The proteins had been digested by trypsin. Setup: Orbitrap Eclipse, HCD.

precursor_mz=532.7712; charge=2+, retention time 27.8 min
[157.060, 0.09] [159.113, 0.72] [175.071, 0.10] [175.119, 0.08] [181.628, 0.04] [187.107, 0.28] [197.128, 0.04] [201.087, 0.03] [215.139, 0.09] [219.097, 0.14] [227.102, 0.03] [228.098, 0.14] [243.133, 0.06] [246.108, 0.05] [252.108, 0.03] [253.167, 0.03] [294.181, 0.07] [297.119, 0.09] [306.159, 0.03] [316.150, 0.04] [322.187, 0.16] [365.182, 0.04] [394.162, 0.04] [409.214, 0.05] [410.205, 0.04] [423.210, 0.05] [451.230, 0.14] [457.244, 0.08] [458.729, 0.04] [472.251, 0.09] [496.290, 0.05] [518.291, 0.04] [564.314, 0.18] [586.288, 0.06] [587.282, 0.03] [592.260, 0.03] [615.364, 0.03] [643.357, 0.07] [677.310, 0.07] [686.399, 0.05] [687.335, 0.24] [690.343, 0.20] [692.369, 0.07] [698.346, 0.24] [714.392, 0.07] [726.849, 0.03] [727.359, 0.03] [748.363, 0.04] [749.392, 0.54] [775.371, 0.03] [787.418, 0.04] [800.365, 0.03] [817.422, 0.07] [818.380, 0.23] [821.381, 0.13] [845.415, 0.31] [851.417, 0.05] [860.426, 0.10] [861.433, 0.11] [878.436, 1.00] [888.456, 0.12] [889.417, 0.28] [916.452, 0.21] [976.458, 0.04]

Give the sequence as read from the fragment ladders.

The precursor ion (m/z 532.7712, charge 2+) has a neutral mass of 1063.528 Da.

Reading the y ions from the C-terminus, with water plus a proton (19.018) as the start:
y1 175.119: +156.101 = R
y2 322.187: +147.068 = F
y3 451.230: +129.043 = E
y4 564.314: +113.084 = L/I
y5 692.369: +128.055 = Q
y6 749.392: +57.023 = G
y7 878.436: +129.044 = E
How far from the last y ion to MH+? 186.10 = maybe W, or S + V; order not shown

b series, read from the N-terminus, beginning at a proton (1.007):
b2 187.107: +186.100 = maybe S + V; order not shown
b3 316.150: +129.043 = E

That gives (186.100 Da)EGQLEFR; these steps do not settle the rest. Read L as L or I.

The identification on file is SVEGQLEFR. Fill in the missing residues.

Gap 186.100 -> SV (186.100)
The peptide's calculated mass is 1063.530 Da.

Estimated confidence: 99%
Identified fragments: y(1) 175.119 | y(2) 322.187 | y(3) 451.230 | y(4) 564.314 | y(5) 692.369 | y(6) 749.392 | y(7) 878.436 | b(2) 187.107 | b(3) 316.150 | y(7)-H2O 860.426 | a(2) 159.113 | int LE-CO 215.139 | int LE 243.133